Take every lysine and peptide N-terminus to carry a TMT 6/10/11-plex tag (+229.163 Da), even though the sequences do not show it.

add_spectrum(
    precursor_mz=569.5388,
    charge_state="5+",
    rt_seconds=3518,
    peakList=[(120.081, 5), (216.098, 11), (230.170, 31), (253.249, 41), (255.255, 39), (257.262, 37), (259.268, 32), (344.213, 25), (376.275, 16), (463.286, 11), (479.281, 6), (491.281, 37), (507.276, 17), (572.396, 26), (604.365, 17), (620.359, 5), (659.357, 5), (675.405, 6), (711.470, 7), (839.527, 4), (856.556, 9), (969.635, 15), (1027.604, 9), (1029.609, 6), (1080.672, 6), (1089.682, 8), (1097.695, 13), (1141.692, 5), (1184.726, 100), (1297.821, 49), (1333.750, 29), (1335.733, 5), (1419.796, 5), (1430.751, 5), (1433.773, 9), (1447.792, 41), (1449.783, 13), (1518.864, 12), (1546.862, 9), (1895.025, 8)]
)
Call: NFLAGKEDNVISQIQRPVK
Chance of being right: 99%
Formula: C119[13C]12H218N31[15N]3O35
Theoretical neutral mass: 2842.6637 Da
Mass error: -2.2 ppm
Cleavages seen: 14 of 18
Source protein: Cupin type-1 domain-containing protein (KIW84_056028, A0A9D4X1R0)
Residues: 396-414
Taxon: Pisum sativum
Measured neutral mass: 2842.658 Da
Peak assignments: {"F immonium": 120.081, "SQ internal": 216.098, "whole tag": 230.170, "b(1)": 344.213, "y(1)": 376.275, "a(2)": 463.286, "b(2)": 491.281, "y(3)": 572.396, "b(3)": 604.365, "GKED internal": 659.357, "b(4)": 675.405, "y(4)-NH3": 711.470, "y(5)-NH3": 839.527, "y(5)": 856.556, "y(6)": 969.635, "y(7)-NH3": 1080.672, "b(6)": 1089.682, "y(7)": 1097.695, "y(8)": 1184.726, "y(9)": 1297.821, "b(8)": 1333.750, "a(9)": 1419.796, "b(9)": 1447.792, "a(10)": 1518.864, "b(10)": 1546.862}

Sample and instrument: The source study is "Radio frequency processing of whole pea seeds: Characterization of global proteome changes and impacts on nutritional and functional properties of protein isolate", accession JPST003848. Organism of origin: Lathyrus oleraceus subsp. oleraceus. The sample: material: seed protein isolate. enzyme=trypsin. Acquisition was done on Q Exactive.